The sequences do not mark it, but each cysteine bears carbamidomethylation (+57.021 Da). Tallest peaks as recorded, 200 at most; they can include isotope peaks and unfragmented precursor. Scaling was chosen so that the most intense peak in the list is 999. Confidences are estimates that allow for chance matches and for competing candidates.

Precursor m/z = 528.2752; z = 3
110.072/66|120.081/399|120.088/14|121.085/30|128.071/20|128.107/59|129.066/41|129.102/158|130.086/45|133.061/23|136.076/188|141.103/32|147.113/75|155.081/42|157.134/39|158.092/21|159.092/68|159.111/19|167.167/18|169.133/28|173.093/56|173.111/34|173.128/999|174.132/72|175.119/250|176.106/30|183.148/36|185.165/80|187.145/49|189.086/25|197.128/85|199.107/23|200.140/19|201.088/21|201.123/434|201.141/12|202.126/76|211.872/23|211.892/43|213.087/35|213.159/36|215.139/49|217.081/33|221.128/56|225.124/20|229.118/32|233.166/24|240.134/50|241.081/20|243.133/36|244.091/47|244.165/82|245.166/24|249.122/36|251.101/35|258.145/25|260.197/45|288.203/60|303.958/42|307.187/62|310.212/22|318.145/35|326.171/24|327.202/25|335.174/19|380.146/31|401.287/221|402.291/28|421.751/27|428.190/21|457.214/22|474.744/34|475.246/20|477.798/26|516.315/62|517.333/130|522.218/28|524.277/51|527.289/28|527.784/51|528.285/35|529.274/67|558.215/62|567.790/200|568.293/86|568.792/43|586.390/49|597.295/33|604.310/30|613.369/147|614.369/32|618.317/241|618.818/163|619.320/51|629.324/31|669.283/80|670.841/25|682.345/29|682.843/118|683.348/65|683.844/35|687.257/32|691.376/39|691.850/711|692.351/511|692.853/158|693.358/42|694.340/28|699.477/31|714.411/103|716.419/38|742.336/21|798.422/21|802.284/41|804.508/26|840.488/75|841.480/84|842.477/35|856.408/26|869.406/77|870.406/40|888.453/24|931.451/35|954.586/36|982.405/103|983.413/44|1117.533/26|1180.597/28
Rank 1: SIFTSVPDTPDLLR and a sodium ion in place of a proton (+21.982 Da), position not fixed by the fragments
Match confidence: high, 90%
From protein: Nebulin (Neb, A0A571BF58) | Residues: 5894-5907 | Organism: Mus musculus | Observed mass: 1581.804 Da
Explained peaks: 120.081 is imm(F), 121.085 is imm(F)+i, 158.092 is y1-NH3, 169.133 is int. VP-CO, 173.128 is a2, 174.132 is a2+i, 175.119 is y1, 189.086 is int. TS, 197.128 is int. VP, 199.107 is int. TP, 201.123 is b2, 202.126 is b2+i, 213.087 is int. PD, 221.128 is int. FT-CO, 229.118 is int. DL, 249.122 is int. FT, 288.203 is y2, 307.187 is y5²⁺, 326.171 is int. PDL, 401.287 is y3, 402.291 is y3+i, 474.744 is y8²⁺, 475.246 is y8²⁺+i, 516.315 is y4, 524.277 is y9²⁺, 567.790 is y10²⁺, 568.293 is y10²⁺+i, 568.792 is y10²⁺+2i, 613.369 is y5, 614.369 is y5+i, 618.317 is y11²⁺, 618.818 is y11²⁺+i, 619.320 is y11²⁺+2i, 682.843 is y12-H2O²⁺, 683.348 is y12-H2O²⁺+i, 683.844 is y12-H2O²⁺+2i, 691.850 is y12²⁺, 692.351 is y12²⁺+i, 692.853 is y12²⁺+2i, 693.358 is y12²⁺+3i, 714.411 is y6, 869.406 is b8, 870.406 is b8+i, 931.451 is y8-NH3

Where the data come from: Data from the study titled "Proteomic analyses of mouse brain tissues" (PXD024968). Taxonomy: Mus musculus. The study examines brain proteome changes in a creatine transporter (Slc6a8) knockout mouse model of creatine transporter deficiency and the effect of intranasal dodecyl creatine ester treatment. Label-free proteomics was done on cortex, hippocampus, cerebellum, brain stem and muscle from wild-type, vehicle-treated knockout and treated knockout mice (8 per group). This run set holds vehicle-treated knockout and wild-type mice. Cleavage enzyme: trypsin. Acquisition details: instrument Q Exactive HF, fragmentation HCD.